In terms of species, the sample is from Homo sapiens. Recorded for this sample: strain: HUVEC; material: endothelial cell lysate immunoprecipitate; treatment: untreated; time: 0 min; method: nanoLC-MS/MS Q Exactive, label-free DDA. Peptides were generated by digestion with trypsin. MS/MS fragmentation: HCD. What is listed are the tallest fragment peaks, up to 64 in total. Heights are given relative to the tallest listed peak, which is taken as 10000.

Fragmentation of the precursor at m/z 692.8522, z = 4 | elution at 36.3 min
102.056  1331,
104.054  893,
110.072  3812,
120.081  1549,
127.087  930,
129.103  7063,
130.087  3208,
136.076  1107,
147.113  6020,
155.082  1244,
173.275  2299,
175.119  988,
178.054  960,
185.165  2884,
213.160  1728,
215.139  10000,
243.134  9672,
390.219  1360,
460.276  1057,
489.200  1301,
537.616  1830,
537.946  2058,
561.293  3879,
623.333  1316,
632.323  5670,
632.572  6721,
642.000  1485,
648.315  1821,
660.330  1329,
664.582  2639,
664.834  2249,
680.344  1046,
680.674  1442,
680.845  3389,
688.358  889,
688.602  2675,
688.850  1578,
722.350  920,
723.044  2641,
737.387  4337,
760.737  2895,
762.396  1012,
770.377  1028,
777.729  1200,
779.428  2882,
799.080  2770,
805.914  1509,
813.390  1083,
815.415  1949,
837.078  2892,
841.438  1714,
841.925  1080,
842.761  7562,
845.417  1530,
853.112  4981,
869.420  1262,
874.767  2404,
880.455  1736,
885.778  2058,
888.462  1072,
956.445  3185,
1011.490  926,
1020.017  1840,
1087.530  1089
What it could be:
1) LEMDLKDLEAHIDSANKNRDEAIK: very high, 99%
Elemental formula: C116H194N34O42S | Bonds covered: 16 of 23 | Protein: Myosin-9 (MYH9, P35579) | Organism: Homo sapiens | Measured neutral mass: 2767.380 Da | Order not fixed by the main ion series: L8-E9, S14-D20
Interpreted peaks: 102.056 is imm(E); 104.054 is imm(M); 110.072 is imm(H); 129.103 is y1-H2O; 130.087 is y1-NH3; 147.113 is y1; 215.139 is a2; 243.134 is b2; 460.276 is y4; 489.200 is b4; 537.616 is y14^3; 537.946 is y14^3 isotope; 561.293 is y15^3; 623.333 is y11^2; 632.323 is y22^4; 632.572 is y22^4 isotope; 642.000 is y17^3; 648.315 is b11^2; 664.582 is y23^4; 664.834 is y23^4 isotope; 680.344 is y18^3; 680.674 is y18^3 isotope; 680.845 is y12^2; 688.358 is prec-H2O^4; 688.602 is prec-NH3^4; 688.850 is prec-NH3^4 isotope; 723.044 is y19^3; 737.387 is y13^2; 760.737 is y20^3; 770.377 is b20^3; 799.080 is y21^3; 805.914 is y14^2; 813.390 is b21^3; 837.078 is b22^3; 841.438 is y15^2; 842.761 is y22^3; 845.417 is b7; 874.767 is b23^3; 885.778 is y23^3; 1011.490 is y18-NH3^2; 1020.017 is y18^2; 1087.530 is b9